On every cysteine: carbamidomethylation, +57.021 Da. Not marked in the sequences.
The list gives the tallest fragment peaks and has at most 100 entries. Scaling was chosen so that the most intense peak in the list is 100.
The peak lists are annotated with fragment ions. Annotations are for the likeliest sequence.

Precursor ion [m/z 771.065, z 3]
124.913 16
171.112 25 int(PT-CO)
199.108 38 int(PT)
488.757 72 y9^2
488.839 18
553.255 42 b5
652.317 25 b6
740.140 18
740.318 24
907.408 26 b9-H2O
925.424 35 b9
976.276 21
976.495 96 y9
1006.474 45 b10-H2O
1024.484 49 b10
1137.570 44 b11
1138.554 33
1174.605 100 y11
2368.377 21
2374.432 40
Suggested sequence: GVCHVVGESVLPTPDTAAFVQK, 0.90
Mods: only the fixed ones; Elemental formula: C102H163N27O32S; Calculated monoisotopic mass: 2310.1678 Da; Bonds covered: 6 of 21; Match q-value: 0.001; Protein: ER membrane protein complex subunit 10 (CELE_Y43F8C.7, Q9XWP1); Position in protein: 164-185; Observed mass: 2310.173 Da

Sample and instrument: The sample derives from Caenorhabditis elegans. Proteolytic enzyme: trypsin. Data were collected with HCD fragmentation on Orbitrap Exploris 480.